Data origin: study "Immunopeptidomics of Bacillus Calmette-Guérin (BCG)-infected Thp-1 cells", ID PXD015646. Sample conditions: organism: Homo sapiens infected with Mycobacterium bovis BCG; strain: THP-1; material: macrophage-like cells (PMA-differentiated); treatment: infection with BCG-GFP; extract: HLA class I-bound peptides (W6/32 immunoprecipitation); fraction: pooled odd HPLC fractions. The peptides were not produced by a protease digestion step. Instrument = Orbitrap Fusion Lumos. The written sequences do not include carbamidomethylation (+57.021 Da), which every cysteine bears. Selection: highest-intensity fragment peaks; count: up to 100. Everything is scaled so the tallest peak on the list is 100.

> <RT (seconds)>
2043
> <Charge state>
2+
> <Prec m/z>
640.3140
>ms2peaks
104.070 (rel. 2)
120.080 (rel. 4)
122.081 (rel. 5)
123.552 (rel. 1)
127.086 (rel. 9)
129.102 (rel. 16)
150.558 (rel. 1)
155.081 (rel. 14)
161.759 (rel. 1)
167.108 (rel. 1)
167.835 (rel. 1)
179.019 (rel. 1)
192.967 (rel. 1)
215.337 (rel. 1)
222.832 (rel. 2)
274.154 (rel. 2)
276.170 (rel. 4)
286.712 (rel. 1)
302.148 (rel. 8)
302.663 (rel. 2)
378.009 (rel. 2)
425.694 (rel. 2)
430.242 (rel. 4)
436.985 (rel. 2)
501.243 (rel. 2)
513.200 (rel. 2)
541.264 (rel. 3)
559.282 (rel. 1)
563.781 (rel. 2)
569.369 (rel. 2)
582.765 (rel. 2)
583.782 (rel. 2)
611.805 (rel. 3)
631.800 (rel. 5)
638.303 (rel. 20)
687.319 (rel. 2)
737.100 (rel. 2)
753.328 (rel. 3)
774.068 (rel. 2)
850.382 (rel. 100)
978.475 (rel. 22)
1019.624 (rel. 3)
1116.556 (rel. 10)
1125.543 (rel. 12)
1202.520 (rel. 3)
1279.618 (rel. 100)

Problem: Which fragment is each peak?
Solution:
  1279.618 precursor
  850.382 y6
  978.475 y7
  638.303 y4
  155.081 b2
  1125.543 y8
  127.086 a2
  302.148 b3
  631.800 precursor-NH3^2
  430.242 b4
  276.170 FK internal
  120.080 F immonium
  611.805 y9^2
  753.328 y5
  541.264 b9-NH3^2
  274.154 a3
  425.694 y6^2
  501.243 y3

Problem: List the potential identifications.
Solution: GPFKPDHYRY (high, 99%)

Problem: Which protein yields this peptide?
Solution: Adenosylhomocysteinase (AHCY, P23526, Homo sapiens), residues 423 to 432.

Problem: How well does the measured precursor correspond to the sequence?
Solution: The calculated value is m/z 640.3146, and the resulting error is -0.9 ppm.

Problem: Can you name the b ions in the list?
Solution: b2, b3 and b4.

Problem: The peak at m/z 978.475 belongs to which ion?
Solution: The peak at m/z 978.475 is assigned to y7, which represents the last 7 residues (KPDHYRY), charge 1+.